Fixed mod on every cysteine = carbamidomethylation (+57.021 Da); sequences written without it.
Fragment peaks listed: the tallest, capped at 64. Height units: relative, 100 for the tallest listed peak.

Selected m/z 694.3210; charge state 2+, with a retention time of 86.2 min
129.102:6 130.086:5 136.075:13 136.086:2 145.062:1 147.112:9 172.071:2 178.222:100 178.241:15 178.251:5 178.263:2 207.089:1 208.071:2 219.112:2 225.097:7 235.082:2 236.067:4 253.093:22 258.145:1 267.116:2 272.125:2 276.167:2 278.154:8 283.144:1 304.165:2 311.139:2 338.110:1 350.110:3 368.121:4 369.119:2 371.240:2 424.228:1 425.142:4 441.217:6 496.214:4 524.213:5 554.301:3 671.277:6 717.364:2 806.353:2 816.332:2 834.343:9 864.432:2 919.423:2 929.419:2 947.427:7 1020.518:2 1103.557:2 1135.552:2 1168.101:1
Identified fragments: {"253.093": "b2", "136.075": "immonium Y", "834.343": "b7", "147.112": "y1", "278.154": "y2", "225.097": "a2", "947.427": "b8", "129.102": "y1-H2O", "441.217": "y3", "671.277": "b6", "524.213": "b5", "130.086": "y1-NH3", "368.121": "b3", "496.214": "a5", "425.142": "b4", "554.301": "y4", "350.110": "b3-H2O", "816.332": "b7-H2O", "1020.518": "y8", "311.139": "internal-FY", "806.353": "a7", "1135.552": "y9", "272.125": "internal-DGV", "717.364": "y5", "929.419": "b8-H2O", "304.165": "internal-GVF", "235.082": "b2-H2O", "864.432": "y6", "283.144": "internal-FY-CO"}
Candidates, best first:
- DHDGVFYLYMK - 0.99
Molecular formula: C65H90N14O18S | Monoisotopic mass: 1386.6278 Da | Error: -0.3 ppm | Bond coverage: 9 of 10 | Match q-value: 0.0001 | Observed mass: 1386.627 Da

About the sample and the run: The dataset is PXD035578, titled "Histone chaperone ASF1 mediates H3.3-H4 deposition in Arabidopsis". Source organism: Arabidopsis thaliana. Recorded for this sample: strain: Col-0; method: IP-MS, 140 min gradient, Orbitrap. Digestion of the proteins employed trypsin. Fragmentation by HCD.